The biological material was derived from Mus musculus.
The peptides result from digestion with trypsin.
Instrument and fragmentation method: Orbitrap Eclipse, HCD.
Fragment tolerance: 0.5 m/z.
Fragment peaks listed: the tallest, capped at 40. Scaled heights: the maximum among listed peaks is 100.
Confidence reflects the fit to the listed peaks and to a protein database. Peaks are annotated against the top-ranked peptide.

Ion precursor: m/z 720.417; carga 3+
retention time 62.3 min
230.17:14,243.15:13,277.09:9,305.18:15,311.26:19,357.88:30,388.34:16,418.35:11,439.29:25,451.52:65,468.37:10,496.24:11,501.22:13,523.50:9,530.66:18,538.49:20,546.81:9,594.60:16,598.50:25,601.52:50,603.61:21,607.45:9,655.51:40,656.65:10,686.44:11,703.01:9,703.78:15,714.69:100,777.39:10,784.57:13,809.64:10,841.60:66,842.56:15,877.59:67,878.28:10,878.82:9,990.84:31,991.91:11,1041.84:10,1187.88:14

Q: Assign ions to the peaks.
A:
451.52,y1+
598.50,y2+
655.51,y3+
784.57,y4+
841.60,y5+
1041.84,y7+
601.52,b4+
357.88,b5++
877.59,b6+
990.84,b7+
496.24,b7++
603.61,b9++
594.60,b9-H2O++
656.65,y3+ M+1
842.56,y5+ M+1
991.91,b7+ M+1

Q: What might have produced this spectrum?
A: [+304.2071]-PGAALYLQSIGEGFK[+304.2071]
Confidence in the match: secure, 99%

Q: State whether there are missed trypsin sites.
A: No.

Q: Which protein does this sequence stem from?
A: Son of sevenless homolog 1 (Sos1, Q62245), residues 318 to 332.

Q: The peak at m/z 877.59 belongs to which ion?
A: m/z 877.59 = b6+; the first 6 residues (PGAALY), charge 1+.

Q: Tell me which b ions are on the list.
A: b4, b5, b6, b7 and b9.